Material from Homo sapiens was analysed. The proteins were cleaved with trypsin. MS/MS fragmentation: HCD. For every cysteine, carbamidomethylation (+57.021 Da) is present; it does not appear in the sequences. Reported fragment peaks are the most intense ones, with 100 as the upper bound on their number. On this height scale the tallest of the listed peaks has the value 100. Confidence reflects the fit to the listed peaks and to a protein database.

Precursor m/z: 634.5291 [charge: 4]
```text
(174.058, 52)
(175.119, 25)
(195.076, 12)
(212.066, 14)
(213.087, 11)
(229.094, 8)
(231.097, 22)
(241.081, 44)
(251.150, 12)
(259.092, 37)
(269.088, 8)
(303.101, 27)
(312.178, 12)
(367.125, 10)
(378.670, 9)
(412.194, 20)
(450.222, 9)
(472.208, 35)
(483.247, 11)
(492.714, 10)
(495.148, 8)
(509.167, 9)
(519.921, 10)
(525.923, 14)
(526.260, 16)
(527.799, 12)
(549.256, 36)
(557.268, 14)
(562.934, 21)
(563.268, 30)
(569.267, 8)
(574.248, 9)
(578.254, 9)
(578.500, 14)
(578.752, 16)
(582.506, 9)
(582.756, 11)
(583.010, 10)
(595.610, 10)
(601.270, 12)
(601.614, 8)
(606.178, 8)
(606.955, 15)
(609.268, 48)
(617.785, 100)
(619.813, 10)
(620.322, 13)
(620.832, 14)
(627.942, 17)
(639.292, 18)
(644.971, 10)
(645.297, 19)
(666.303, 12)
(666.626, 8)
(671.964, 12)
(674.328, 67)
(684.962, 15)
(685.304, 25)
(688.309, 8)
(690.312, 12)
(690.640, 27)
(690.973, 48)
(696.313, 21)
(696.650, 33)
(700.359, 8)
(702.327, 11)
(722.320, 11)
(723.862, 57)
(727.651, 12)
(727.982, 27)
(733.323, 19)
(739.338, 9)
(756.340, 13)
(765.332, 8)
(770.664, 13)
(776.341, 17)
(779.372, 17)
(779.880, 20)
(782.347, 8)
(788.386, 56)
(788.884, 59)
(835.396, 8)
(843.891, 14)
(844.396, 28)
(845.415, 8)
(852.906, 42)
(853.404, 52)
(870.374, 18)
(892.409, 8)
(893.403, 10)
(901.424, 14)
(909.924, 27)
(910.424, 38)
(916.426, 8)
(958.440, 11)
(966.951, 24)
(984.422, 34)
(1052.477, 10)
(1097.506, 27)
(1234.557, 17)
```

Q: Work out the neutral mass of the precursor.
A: 2534.087 Da, found by subtracting 1.00728 from the m/z and multiplying the difference by 4.

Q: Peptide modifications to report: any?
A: Yes. To report: acetylation on the N-terminus.

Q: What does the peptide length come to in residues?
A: 20 residues in total.

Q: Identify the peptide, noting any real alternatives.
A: [Acetyl]-MEEGNNNEEVIHLNNFHCHR
Posterior probability: 0.99
Close rivals: none close

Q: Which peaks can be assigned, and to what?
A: y1 (175.119) | y2 (312.178) | y3 (472.208) | y4 (609.268) | y5 (756.340) | y5^2 (378.670) | y6 (870.374) | y7 (984.422) | y7^2 (492.714) | y8 (1097.506) | y8^2 (549.256) | y9 (1234.557) | y9^2 (617.785) | y9^3 (412.194) | y10^2 (674.328) | y11^2 (723.862) | y12^2 (788.386) | y12^3 (525.923) | y13^2 (852.906) | y14^2 (909.924) | y14^3 (606.955) | y15^2 (966.951) | y15^3 (644.971) | y17^2 (1052.477) | b1 (174.058) | b2 (303.101) | b13^2 (776.341) | y12-H2O^2 (779.372) | y13-H2O^2 (843.891) | y13-NH3^2 (844.396) | y15-NH3^2 (958.440) | internal-NN (229.094) | internal-EE-CO (231.097) | internal-EE-H2O (241.081) | internal-IH (251.150) | internal-EE (259.092) | y12^3 iso1 (526.260) | y12-H2O^2 iso1 (779.880) | y12^2 iso1 (788.884) | y13^2 iso1 (853.404) | y14^2 iso1 (910.424)

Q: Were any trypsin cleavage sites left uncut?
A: The peptide contains none.

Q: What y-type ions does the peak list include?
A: y1, y2, y3, y4, y5, y6, y7, y8, y9, y10, y11, y12, y13, y14, y15 and y17.

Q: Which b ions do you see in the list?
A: b1, b2 and b13.